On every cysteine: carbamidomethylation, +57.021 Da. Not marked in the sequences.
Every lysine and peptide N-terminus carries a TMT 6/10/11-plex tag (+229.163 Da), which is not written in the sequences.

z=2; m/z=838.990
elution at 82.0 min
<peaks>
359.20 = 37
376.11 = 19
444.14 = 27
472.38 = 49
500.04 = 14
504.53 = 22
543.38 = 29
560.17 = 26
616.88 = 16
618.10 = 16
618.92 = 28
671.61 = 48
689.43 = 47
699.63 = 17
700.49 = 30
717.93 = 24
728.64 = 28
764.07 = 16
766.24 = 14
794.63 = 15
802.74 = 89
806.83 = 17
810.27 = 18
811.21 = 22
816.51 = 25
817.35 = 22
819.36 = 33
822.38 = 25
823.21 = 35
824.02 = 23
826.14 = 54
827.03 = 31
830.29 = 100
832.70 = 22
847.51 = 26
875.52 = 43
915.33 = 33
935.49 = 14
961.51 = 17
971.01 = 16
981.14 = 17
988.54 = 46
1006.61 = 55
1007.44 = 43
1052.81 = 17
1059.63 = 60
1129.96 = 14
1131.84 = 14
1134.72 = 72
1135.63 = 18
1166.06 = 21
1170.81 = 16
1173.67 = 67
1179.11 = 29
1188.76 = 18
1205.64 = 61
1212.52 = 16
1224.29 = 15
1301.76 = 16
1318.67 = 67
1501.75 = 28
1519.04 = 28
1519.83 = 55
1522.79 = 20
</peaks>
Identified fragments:
689.43 → y_4
1006.61 → y_7
1134.72 → y_8
1205.64 → y_9
1318.67 → y_10
359.20 → b_1
472.38 → b_2
543.38 → b_3
875.52 → b_6
988.54 → b_7
1059.63 → b_8
1173.67 → b_9
1301.76 → b_10
700.49 → a_5
847.51 → a_6
830.29 → prec-H2O++
1007.44 → y_7 M+1
1135.63 → y_8 M+1
Top candidate: ELAQGFLANQK
Probability correct: 99%
Calculated monoisotopic mass: 1675.9663 Da | Bond coverage: 9 of 10 | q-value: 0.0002 | From protein: RB1-inducible coiled-coil protein 1 (RB1CC1, Q8TDY2) | Protein's organism: Homo sapiens

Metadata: Source organism: Homo sapiens. Sample conditions: fraction: 17. Proteins were digested with trypsin. Acquired on Orbitrap Fusion Lumos with CID. Fragment tolerance: 0.5 m/z.